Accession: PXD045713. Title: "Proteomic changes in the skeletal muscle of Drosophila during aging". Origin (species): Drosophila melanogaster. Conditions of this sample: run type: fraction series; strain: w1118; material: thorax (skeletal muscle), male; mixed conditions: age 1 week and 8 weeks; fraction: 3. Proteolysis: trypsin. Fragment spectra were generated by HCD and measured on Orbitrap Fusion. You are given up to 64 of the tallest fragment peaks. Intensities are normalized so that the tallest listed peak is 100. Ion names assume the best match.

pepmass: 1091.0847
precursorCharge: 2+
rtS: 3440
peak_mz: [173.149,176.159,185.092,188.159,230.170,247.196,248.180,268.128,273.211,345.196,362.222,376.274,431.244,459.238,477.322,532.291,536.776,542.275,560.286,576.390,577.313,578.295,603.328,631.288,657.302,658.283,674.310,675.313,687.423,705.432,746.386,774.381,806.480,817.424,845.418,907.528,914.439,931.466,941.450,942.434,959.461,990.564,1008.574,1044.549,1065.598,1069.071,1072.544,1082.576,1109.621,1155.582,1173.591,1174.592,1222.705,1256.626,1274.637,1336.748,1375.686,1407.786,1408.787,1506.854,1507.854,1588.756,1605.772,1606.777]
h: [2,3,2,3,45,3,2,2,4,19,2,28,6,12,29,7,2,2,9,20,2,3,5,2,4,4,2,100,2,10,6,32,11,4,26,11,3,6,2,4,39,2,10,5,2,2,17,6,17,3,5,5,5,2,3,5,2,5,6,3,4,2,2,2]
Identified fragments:
230.170 → tag ion
345.196 → b1
376.274 → y1
431.244 → a2
459.238 → b2
477.322 → y2
532.291 → a3
542.275 → b3-H2O
560.286 → b3
576.390 → y3
657.302 → b4-H2O
658.283 → b4-NH3
675.313 → b4
687.423 → y4-H2O
705.432 → y4
746.386 → a5
774.381 → b5
806.480 → y5
817.424 → a6
845.418 → b6
907.528 → y6
931.466 → a7
941.450 → b7-H2O
942.434 → b7-NH3
959.461 → b7
990.564 → y7-H2O
1008.574 → y7
1044.549 → a8
1072.544 → b8
1082.576 → parent-NH3 2+
1109.621 → y8
1155.582 → b9-H2O
1173.591 → b9
1174.592 → b9 13C
1222.705 → y9
1256.626 → b10-H2O
1274.637 → b10
1336.748 → y10
1375.686 → b11
1407.786 → y11
1408.787 → y11 13C
1506.854 → y12
1507.854 → y12 13C
1588.756 → b13-NH3
1605.772 → b13
1606.777 → b13 13C
Call: [TMT6plex]-DNTDVANITTTTEVTK[TMT6plex] - 99%
Modified residues: a TMT 6/10/11-plex tag on the N-terminus and a TMT 6/10/11-plex tag on K16
Chemical formula: C86[13C]8H159N21[15N]2O35
Calculated monoisotopic mass: 2180.1578 Da
Error: -1.4 ppm
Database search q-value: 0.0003
Source protein: SAXO downstream of blistered (Sdb, A1Z9M5)
Order not fixed by the main ion series: none